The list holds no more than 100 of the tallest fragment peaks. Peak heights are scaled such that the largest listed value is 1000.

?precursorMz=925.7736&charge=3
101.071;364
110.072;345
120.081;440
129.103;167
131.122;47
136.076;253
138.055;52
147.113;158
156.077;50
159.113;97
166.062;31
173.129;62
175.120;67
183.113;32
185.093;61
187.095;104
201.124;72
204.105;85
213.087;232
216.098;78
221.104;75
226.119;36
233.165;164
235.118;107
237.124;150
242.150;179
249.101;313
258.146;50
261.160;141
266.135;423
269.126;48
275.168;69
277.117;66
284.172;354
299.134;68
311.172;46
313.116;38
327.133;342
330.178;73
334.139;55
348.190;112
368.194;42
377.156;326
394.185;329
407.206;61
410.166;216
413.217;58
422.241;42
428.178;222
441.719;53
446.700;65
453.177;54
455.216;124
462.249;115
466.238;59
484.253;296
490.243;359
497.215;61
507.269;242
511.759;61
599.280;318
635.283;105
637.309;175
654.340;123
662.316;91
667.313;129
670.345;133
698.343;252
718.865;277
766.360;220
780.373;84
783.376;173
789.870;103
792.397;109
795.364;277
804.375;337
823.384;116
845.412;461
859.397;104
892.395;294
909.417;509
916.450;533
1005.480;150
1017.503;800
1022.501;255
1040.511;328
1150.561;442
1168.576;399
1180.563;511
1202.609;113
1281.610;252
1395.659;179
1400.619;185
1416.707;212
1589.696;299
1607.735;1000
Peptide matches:
  QHQIFEGSLQPDNTYTAFVDAEHK (firm)
Calculated mass: 2774.2936 Da; Precursor mass error: +1.9 ppm; Intensity explained: 75%; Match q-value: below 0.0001; Precursor neutral mass: 2774.299 Da
Peaks accounted for: y1 +K 147.113 | y2 +H 284.172 | y3 +E 413.217 | y4 +A 484.253 | y5 +D 599.280 | y6 +V 698.343 | y7 +F 845.412 | y8 +A 916.450 | y9 +T 1017.503 | y10 +Y 1180.563 | y11 +T 1281.610 | y12 +N 1395.659 | y14 +PD 1607.735 | y14^2 804.375 | b3 +QHQ 394.185 | b4 +I 507.269 | b5 +F 654.340 | b6 +E 783.376 | b9 +GSL 1040.511 | b10 +Q 1168.576 | y1-H2O 129.103 | y4-H2O 466.238 | y14-H2O^2 795.364 | y15-H2O^2 859.397 | b2-NH3 249.101 | b3-NH3 377.156 | b4-NH3 490.243 | b5-NH3 637.309 | b6-NH3 766.360 | b7-NH3 823.384 | b8-H2O 909.417 | b8-H2O^2 455.216 | b9-H2O 1022.501 | b9-H2O^2 511.759 | b10-H2O 1150.561 | b14-NH3^2 789.870 | a1 101.071 | internal SL-CO 173.129 | internal SL-H2O 183.113 | internal PD-CO 185.093 | internal SL 201.124 | internal PD 213.087 | internal NT 216.098 | internal QP 226.119 | internal IF-CO 233.165 | internal QI 242.150 | internal GSL 258.146 | internal IF 261.160 | internal FE 277.117 | internal PDN 327.133 | internal FEG 334.139 | internal PDNT 428.178 | internal DAEH 453.177 | imm H 110.072 | imm F 120.081 | imm Y 136.076

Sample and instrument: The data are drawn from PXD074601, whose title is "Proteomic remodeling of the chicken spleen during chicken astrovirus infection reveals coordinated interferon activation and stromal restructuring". Sample source (organism): Gallus gallus. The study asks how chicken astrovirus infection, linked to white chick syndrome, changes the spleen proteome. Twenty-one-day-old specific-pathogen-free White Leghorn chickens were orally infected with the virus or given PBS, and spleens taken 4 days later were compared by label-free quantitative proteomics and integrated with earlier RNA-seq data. Conditions of this sample: strain: specific-pathogen-free White Leghorn; material: spleen; time: 4 days post-infection. Digestion enzyme: trypsin. Data were collected on Q Exactive.